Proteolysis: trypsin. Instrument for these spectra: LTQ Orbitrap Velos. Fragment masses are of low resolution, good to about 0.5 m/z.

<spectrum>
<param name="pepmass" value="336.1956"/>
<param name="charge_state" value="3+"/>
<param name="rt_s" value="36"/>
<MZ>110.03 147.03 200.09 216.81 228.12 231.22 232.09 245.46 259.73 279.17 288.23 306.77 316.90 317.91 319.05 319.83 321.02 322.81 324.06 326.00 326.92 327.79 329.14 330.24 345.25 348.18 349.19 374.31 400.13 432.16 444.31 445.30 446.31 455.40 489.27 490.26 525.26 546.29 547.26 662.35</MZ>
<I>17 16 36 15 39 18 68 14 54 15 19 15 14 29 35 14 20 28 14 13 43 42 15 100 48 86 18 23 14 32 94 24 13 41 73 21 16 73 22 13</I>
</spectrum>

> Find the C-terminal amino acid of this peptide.
Residue: arginine (R).

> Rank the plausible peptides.
PIHLGGSLGR
Est. probability: 99%

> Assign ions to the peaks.
imm. H = 110.03, y4++ = 216.81, b4++ = 231.22, y2 = 232.09, y5++ = 245.46, b5++ = 259.73, b6-H2O++ = 279.17, b6++ = 288.23, b7-H2O++ = 322.81, y3 = 345.25, b3 = 348.18, y4 = 432.16, y9++ = 455.40, y5 = 489.27, y5 isotope = 490.26, y6 = 546.29, y6 isotope = 547.26, b7 = 662.35

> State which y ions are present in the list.
y2, y3, y4, y5, y6 and y9.

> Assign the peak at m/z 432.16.
m/z 432.16 is identified as y4, representing the last 4 residues (SLGR), charge 1+.